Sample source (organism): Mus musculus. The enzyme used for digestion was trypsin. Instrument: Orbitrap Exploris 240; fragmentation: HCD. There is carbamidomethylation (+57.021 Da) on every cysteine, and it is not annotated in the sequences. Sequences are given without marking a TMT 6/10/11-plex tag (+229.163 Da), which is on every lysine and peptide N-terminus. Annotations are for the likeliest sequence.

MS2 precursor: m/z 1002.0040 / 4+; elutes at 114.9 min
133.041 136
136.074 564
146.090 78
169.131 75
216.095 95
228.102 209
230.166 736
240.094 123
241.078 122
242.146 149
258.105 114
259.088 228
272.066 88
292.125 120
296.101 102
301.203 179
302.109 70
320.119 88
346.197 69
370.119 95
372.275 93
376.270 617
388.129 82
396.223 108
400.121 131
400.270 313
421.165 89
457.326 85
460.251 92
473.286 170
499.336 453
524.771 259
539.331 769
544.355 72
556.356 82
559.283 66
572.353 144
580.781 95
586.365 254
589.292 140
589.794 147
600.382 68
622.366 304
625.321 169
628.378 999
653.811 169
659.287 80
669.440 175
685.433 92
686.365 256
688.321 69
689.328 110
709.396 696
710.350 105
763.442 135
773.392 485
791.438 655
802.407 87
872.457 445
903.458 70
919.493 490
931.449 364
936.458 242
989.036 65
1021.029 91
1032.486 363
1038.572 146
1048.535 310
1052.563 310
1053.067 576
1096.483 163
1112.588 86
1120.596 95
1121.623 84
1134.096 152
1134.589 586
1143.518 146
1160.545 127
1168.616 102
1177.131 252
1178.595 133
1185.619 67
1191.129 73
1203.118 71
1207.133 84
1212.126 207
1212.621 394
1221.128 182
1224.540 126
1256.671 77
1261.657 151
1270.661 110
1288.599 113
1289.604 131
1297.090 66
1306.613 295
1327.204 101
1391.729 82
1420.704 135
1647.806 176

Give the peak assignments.
ion	m/z
y1 +K	376.270
y2 +Y	539.331
y3 +M(ox)	686.365
y4 +S	773.392
y5 +Y	936.458
y6 +C	1096.483
y7 +Q	1224.540
b1 +A	301.203
b2 +V	400.270
b3 +V	499.336
b4 +E	628.378
b5 +Y	791.438
b6 +Q	919.493
b7 +E	1048.535
b9 +EE	1306.613
b12 +LLD	1647.806
b14^2 +KV	1052.563
b15^2 +Y	1134.096
b17^2 +SS	1221.128
b18^2 +V	1270.661
b19^2 +L	1327.204
y3-CH4SO	622.366
y4-CH4SO	709.396
y5-CH4SO	872.457
y6-CH4SO	1032.486
b8-NH3	1160.545
b9-H2O	1288.599
b16-H2O^2	1168.616
b17-H2O^2	1212.126
b17-NH3^2	1212.621
b18-H2O^2	1261.657
a2	372.275
a4	600.382
a5	763.442
QE-H2O internal	240.094
EE-H2O internal	241.078
LQ internal	242.146
QE internal	258.105
EE internal	259.088
YQ internal	292.125
EEE-H2O internal	370.119
EEE internal	388.129
EYQ internal	421.165
KV internal	457.326
DK internal	473.286
DKV internal	572.353
LDK internal	586.365
LDKV internal	685.433
imm. C(cam)	133.041
imm. Y	136.074
intact tag	230.166
b14^2 iso1	1053.067
b9-H2O iso1	1289.604

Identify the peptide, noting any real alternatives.
AVVEYQEEELLDKVYSSVLQQCYSM(ox)YK [0.99]

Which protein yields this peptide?
Vacuolar fusion protein CCZ1 homolog (Ccz1, Q8C1Y8), residues 118 to 144.

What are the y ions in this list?
y1, y2, y3, y4, y5, y6 and y7.